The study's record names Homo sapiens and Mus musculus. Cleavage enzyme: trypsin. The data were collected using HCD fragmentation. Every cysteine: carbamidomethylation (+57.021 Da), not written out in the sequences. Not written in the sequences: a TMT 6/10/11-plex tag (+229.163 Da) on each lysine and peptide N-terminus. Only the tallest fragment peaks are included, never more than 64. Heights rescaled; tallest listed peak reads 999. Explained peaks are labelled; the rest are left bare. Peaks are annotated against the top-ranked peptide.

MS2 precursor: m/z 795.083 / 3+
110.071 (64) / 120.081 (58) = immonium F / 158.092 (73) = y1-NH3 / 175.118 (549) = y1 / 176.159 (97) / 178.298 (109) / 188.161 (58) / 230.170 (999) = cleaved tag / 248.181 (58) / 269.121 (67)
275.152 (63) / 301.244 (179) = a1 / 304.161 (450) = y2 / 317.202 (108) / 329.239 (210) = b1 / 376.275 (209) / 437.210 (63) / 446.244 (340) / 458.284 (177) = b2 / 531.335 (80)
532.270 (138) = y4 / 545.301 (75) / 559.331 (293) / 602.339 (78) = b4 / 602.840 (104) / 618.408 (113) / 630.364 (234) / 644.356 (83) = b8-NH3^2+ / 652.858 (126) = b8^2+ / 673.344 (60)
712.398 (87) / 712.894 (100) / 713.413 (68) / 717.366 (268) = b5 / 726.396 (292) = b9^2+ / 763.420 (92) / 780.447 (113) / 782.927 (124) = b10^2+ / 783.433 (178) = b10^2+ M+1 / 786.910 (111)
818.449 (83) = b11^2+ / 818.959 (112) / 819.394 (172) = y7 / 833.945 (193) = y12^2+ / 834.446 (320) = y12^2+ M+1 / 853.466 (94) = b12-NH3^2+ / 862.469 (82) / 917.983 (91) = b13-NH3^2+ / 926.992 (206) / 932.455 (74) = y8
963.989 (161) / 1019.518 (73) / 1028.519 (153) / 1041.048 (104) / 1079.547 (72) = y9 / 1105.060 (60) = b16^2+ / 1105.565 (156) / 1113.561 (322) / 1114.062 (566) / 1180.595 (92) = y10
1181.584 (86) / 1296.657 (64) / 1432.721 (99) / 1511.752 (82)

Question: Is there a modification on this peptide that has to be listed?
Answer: No, nothing to report.

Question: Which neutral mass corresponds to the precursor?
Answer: M = (m/z − 1.00728) × 3 = 2382.227 Da.

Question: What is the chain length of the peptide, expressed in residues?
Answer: 17 residues long.

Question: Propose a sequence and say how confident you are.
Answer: VESGDKETFIASEVEER
Probability: 99%

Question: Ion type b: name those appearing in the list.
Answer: b1, b2, b4, b5, b8, b9, b10, b11 and b16.

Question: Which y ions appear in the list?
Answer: y1, y2, y4, y7, y8, y9, y10 and y12.